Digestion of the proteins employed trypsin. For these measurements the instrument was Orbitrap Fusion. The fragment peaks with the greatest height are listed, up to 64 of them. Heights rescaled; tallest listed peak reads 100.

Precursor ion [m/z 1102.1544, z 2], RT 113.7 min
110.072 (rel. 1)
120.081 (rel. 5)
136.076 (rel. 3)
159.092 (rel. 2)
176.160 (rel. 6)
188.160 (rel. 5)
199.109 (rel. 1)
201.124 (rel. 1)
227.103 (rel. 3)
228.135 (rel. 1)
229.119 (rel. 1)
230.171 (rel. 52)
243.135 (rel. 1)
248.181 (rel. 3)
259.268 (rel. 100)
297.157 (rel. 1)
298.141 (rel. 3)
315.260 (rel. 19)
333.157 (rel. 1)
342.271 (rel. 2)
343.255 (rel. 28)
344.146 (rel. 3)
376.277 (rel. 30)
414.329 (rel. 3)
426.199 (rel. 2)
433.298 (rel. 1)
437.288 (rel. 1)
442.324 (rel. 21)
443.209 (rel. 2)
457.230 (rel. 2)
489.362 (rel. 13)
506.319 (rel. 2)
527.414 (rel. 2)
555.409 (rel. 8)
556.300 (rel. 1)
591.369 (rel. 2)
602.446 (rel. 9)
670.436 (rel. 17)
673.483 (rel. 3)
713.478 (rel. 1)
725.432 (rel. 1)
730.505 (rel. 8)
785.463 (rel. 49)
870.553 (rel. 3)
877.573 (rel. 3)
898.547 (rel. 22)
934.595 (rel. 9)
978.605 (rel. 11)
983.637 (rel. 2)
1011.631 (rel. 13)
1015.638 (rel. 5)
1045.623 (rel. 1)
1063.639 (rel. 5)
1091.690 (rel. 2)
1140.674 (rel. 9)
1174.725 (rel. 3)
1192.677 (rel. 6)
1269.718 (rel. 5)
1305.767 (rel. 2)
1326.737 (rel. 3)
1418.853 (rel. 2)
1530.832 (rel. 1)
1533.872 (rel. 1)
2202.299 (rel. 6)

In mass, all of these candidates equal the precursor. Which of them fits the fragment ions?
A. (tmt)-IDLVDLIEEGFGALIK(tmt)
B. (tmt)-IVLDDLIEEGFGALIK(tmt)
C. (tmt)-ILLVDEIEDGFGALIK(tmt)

Chosen: B ((tmt)-IVLDDLIEEGFGALIK(tmt)).

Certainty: 0.99
Identified fragments: 120.081 Imm-F, 201.124 internal-LD-CO, 229.119 internal-LD, 230.171 whole tag, 243.135 internal-IE, 315.260 a1+, 333.157 internal-GFGA, 343.255 b1+, 344.146 internal-LDD, 376.277 y1+, 414.329 a2+, 442.324 b2+, 457.230 internal-LDDL, 489.362 y2+, 527.414 a3+, 555.409 b3+, 602.446 y3+, 670.436 b4+, 673.483 y4+, 713.478 y5-NH3+, 730.505 y5+, 785.463 b5+, 870.553 a6+, 877.573 y6+, 898.547 b6+, 934.595 y7+, 983.637 a7+, 1011.631 b7+, 1045.623 y8-H2O+, 1063.639 y8+, 1140.674 b8+, 1192.677 y9+, 1269.718 b9+, 1305.767 y10+, 1326.737 b10+, 1418.853 y11+, 1530.832 b12+, 1533.872 y12+